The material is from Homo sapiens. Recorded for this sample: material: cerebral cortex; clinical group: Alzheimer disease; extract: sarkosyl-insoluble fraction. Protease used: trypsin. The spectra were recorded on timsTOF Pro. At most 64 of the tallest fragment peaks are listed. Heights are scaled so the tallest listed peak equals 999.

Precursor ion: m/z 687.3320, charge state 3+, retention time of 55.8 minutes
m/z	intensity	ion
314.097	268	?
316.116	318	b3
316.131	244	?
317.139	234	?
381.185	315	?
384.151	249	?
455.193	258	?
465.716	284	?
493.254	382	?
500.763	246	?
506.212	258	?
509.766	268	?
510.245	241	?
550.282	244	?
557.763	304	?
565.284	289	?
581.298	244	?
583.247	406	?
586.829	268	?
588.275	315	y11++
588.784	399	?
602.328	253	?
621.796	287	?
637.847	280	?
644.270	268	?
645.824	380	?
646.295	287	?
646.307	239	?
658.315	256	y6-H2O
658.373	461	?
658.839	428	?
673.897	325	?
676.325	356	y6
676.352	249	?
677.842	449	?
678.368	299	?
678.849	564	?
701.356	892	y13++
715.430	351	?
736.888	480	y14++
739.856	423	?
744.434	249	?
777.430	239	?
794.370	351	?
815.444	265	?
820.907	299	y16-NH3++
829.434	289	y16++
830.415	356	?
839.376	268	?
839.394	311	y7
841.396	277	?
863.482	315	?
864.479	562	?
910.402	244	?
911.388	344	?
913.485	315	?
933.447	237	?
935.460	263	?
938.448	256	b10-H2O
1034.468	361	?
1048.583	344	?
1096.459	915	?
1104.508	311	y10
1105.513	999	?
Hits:
#1 ADESGQALLAAGHYASDEVR	80%
Measured neutral mass: 2058.974 Da